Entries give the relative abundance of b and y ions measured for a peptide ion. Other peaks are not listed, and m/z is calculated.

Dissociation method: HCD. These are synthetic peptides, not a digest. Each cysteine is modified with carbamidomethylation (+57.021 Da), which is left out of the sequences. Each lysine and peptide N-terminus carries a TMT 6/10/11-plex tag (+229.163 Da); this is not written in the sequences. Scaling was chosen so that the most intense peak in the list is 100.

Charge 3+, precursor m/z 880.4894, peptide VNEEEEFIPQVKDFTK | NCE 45
<peaks>
329.239 , 41 (b1)
376.276 , 29 (y1)
443.282 , 27 (b2)
477.323 , 17 (y2)
548.842 , 2 (y5²⁺)
572.324 , 36 (b3)
598.376 , 2 (y6²⁺)
624.392 , 34 (y3)
701.367 , 43 (b4)
710.932 , 9 (y8²⁺)
739.419 , 17 (y4)
830.409 , 64 (b5)
959.452 , 100 (b6)
1096.677 , 7 (y5)
1106.520 , 39 (b7)
1195.745 , 4 (y6)
1219.604 , 9 (b8)
1323.804 , 2 (y7)
1420.856 , 8 (y8)
</peaks>

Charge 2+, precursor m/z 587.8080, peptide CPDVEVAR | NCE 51
<peaks>
175.119 , 91 (y1)
246.156 , 13 (y2)
345.224 , 21 (y3)
390.201 , 60 (b1)
474.267 , 5 (y4)
487.254 , 1 (b2)
573.336 , 36 (y5)
602.281 , 100 (b3)
688.362 , 3 (y6)
701.349 , 20 (b4)
785.415 , 7 (y7)
830.392 , 12 (b5)
</peaks>

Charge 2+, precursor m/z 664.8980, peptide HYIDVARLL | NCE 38
<peaks>
132.102 , 4 (y1)
245.186 , 8 (y2)
367.229 , 60 (b1)
379.705 , 45 (b4²⁺)
401.287 , 6 (y3)
429.240 , 14 (b5²⁺)
464.758 , 5 (b6²⁺)
472.324 , 6 (y4)
530.292 , 28 (b2)
542.809 , 40 (b7²⁺)
571.393 , 100 (y5)
643.377 , 17 (b3)
686.420 , 16 (y6)
758.403 , 75 (b4)
799.504 , 17 (y7)
857.472 , 13 (b5)
928.509 , 9 (b6)
962.567 , 44 (y8)
</peaks>

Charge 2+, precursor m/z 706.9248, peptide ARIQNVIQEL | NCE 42
<peaks>
132.102 , 18 (y1)
261.145 , 2 (y2)
301.207 , 4 (b1)
389.203 , 2 (y3)
406.751 , 100 (b5²⁺)
456.285 , 81 (b6²⁺)
457.308 , 8 (b2)
512.827 , 40 (b7²⁺)
570.393 , 5 (b3)
576.856 , 32 (b8²⁺)
641.377 , 6 (b9²⁺)
698.451 , 6 (b4)
812.494 , 32 (b5)
911.562 , 26 (b6)
1024.646 , 13 (b7)
1152.705 , 3 (b8)
</peaks>

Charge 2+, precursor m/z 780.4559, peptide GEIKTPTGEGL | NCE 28
<peaks>
189.123 , 2 (y2)
287.192 , 5 (b1)
416.234 , 23 (b2)
476.235 , 1 (y5)
494.316 , 31 (b5²⁺)
529.318 , 11 (b3)
542.842 , 1 (b6²⁺)
573.288 , 22 (y6)
593.366 , 36 (b7²⁺)
621.877 , 19 (b8²⁺)
674.336 , 7 (y7)
686.398 , 100 (b9²⁺)
714.909 , 37 (b10²⁺)
886.576 , 9 (b4)
987.624 , 10 (b5)
1031.593 , 7 (y8)
1144.677 , 7 (y9)
1273.720 , 2 (y10)
</peaks>

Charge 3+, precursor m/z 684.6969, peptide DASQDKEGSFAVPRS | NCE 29
<peaks>
345.197 , 20 (b1)
359.204 , 15 (y3)
416.234 , 5 (b2)
458.272 , 4 (y4)
503.266 , 4 (b3)
529.309 , 3 (y5)
552.308 , 10 (b6²⁺)
616.830 , 25 (b7²⁺)
631.325 , 5 (b4)
645.341 , 8 (b8²⁺)
653.869 , 100 (y10²⁺)
676.378 , 10 (y6)
688.857 , 12 (b9²⁺)
711.383 , 5 (y11²⁺)
746.352 , 42 (b5)
762.391 , 16 (b10²⁺)
763.410 , 7 (y7)
775.412 , 4 (y12²⁺)
797.909 , 36 (b11²⁺)
818.928 , 6 (y13²⁺)
820.431 , 12 (y8)
847.443 , 36 (b12²⁺)
854.447 , 17 (y14²⁺)
895.970 , 1 (b13²⁺)
949.474 , 48 (y9)
</peaks>

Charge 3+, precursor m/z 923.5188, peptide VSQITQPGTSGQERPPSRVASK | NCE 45
<peaks>
329.239 , 65 (b1)
376.276 , 33 (y1)
416.271 , 63 (b2)
463.308 , 19 (y2)
534.345 , 19 (y3)
535.830 , 11 (y8²⁺)
544.329 , 100 (b3)
613.880 , 11 (y9²⁺)
633.413 , 13 (y4)
657.413 , 49 (b4)
758.461 , 28 (b5)
814.458 , 6 (y13²⁺)
886.520 , 22 (b6)
942.018 , 14 (y16²⁺)
1056.572 , 7 (y18²⁺)
1070.652 , 63 (y8)
1220.659 , 8 (y21²⁺)
</peaks>